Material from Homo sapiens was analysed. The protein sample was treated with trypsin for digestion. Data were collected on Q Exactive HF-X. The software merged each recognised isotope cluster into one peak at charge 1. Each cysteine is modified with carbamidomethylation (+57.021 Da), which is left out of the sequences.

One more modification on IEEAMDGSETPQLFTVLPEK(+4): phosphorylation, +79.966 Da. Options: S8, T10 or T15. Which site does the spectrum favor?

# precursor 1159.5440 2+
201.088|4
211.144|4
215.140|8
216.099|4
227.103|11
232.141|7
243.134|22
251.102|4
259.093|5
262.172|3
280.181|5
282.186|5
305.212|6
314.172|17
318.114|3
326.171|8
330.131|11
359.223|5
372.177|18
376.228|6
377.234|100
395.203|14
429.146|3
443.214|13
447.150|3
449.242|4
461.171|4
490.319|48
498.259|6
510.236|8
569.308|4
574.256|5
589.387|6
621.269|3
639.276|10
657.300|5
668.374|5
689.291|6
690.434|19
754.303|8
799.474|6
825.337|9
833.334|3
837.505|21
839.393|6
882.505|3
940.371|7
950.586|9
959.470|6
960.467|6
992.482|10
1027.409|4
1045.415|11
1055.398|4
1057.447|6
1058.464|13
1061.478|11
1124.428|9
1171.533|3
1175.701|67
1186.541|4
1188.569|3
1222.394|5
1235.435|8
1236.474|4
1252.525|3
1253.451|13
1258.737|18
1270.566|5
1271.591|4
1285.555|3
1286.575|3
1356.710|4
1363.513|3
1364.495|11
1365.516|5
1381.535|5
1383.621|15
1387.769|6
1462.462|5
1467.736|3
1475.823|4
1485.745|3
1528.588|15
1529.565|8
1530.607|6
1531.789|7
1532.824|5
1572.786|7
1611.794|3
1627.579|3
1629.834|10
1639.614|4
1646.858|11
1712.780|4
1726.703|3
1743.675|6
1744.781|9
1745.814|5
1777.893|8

The modification is on T10: IEEAMDGSET(ph)PQLFTVLPEK(+4). Ion(s) b8 at 833.334, y11 at 1356.710 and y12 at 1485.745: match for T10, no match for S8. The ion evidence from y6 at 690.434, y7 at 837.505 and y10 at 1175.701 matches a modified T10 and not a modification on T15.

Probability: 99%
Annotation: EA internal at 201.088 | LP internal at 211.144 | a2 at 215.140 | PE internal at 227.103 | b2 at 243.134 | EE internal at 259.093 | y2-H2O at 262.172 | y2 at 280.181 | AMD internal at 318.114 | EEA internal at 330.131 | y3-H2O at 359.223 | b3 at 372.177 | y3 at 377.234 | b4 at 443.214 | EEAM internal at 461.171 | y4 at 490.319 | b5 at 574.256 | y5 at 589.387 | y6 at 690.434 | b8 at 833.334 | y7 at 837.505 | y8 at 950.586 | b10-H3PO4 at 1045.415 | y10 at 1175.701 | y11-H3PO4 at 1258.737 | y11 at 1356.710 | b13-H3PO4 at 1383.621 | y12-H3PO4 at 1387.769 | y12-H2O at 1467.736 | y12 at 1485.745 | y13 at 1572.786 | y14-H2O at 1611.794 | y15-H3PO4 at 1646.858 | y16-H3PO4 at 1777.893